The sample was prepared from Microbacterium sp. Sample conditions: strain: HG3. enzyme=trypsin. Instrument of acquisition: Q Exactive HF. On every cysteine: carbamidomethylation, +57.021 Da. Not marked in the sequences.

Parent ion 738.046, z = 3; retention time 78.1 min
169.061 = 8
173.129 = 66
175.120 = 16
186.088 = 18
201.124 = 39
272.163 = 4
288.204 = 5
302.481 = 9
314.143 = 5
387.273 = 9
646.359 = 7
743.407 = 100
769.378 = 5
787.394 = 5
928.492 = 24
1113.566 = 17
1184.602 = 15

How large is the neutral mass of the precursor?
2211.116 Da; that is (m/z − 1.00728) times 3.

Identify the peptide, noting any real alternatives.
- SIASAEDLLQAGQGQPSGDVLR [almost certain]

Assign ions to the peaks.
175.12 (y1) | 288.20 (y2) | 387.27 (y3) | 646.36 (y6) | 743.41 (y7) | 928.49 (y9) | 1113.57 (y11) | 1184.60 (y12) | 201.12 (b2) | 272.16 (b3) | 787.39 (b8) | 769.38 (b8-H2O) | 173.13 (a2) | 186.09 (int GQ)